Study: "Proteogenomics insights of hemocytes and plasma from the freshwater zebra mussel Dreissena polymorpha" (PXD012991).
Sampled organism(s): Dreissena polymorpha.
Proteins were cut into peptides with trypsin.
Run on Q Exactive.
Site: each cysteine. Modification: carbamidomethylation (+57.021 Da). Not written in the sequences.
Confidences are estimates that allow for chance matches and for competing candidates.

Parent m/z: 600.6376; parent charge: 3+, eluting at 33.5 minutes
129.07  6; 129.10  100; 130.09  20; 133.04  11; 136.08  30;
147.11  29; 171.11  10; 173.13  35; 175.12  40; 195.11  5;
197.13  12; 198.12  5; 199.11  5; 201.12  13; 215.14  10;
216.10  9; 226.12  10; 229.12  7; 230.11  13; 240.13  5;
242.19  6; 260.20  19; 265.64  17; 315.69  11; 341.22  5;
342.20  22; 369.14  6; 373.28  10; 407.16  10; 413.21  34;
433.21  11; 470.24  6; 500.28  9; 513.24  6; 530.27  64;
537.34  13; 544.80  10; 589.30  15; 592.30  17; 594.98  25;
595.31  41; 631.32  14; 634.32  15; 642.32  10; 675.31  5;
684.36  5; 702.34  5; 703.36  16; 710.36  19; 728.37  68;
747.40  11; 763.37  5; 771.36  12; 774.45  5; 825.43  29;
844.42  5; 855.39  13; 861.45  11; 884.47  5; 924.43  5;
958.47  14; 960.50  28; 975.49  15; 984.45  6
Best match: KVNEYLNNPPTPGSNR
Estimated confidence: 0.99
Mods: none; Theoretical neutral mass: 1798.8962 Da; Precursor error: -2.9 ppm; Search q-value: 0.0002; Neutral mass: 1798.891 Da; Order not shown by the fragments: K1-Y5, G13-N15
Labelled peaks:
136.08	immonium Y
175.12	y1
265.64	y5++
407.16	internal NEY
413.21	y8++
433.21	y4
470.24	y9++
513.24	y5-NH3
530.27	y5
631.32	y6
634.32	b5
684.36	b12++
710.36	y7-H2O
728.37	y7
747.40	b6
825.43	y8
844.42	b7-NH3
861.45	b7
958.47	b8-NH3
975.49	b8